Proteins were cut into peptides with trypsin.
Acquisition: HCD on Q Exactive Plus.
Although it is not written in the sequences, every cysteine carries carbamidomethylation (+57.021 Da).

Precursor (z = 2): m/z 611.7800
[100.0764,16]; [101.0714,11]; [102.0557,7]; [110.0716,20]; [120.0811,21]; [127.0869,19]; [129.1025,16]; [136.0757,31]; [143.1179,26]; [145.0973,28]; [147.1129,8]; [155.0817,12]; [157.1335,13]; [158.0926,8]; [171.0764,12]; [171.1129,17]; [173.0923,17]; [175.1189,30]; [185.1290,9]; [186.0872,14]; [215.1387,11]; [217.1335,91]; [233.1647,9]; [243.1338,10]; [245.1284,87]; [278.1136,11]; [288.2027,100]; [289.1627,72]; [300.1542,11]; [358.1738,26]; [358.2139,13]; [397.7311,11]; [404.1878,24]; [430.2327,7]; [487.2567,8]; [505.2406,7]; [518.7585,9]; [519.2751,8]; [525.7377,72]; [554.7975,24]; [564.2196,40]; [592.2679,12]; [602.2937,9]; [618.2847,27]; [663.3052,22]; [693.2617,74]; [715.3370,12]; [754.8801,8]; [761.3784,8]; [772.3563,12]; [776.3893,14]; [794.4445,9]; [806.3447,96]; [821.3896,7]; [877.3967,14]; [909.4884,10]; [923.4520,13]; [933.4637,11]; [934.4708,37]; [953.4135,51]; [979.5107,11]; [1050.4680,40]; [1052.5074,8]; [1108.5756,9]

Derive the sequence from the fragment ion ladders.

The 2+ precursor at m/z 611.7800 corresponds to a neutral mass of 1221.545 Da.

y series, reading in from the C-terminus, initial value water plus a proton (19.018):
y1 175.1189: +156.1011 = R
y? 289.1627: +114.0438 = possibly N, or G + G
y? 404.1878: +115.0251 = possibly D
y? 564.2196: +160.0318 = C(+57.02)
y? 693.2617: +129.0421 = E
y? 806.3447: +113.0830 = L/I
y? 953.4135: +147.0688 = F
y? 1050.4680: +97.0545 = P
MH+ - last y ion: 172.08 = tentatively A + T, order unknown

These singly charged ions give only part of the sequence: [gap 172.08]PFLEC[gap 115.0251][gap 114.0438]R. Read L as L or I.

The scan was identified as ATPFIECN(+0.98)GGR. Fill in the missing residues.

172.08 = AT (calculated 172.085)
115.0251 = N(+0.98) (calculated 115.027)
114.0438 = GG (calculated 114.043)
The peptide's calculated mass is 1221.545 Da.

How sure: almost certain, 99%
Peak identities:
Imm-E: 102.0557
Imm-F: 120.0811
a2: 145.0973
b2-H2O: 155.0817
y1-NH3: 158.0926
b2: 173.0923
y1: 175.1189
y3: 289.1627
PFI internal: 358.2139
y4: 404.1878
PFIE internal: 487.2567
y9^2: 525.7377
y5: 564.2196
y6: 693.2617
y7: 806.3447
y8: 953.4135
y9: 1050.4680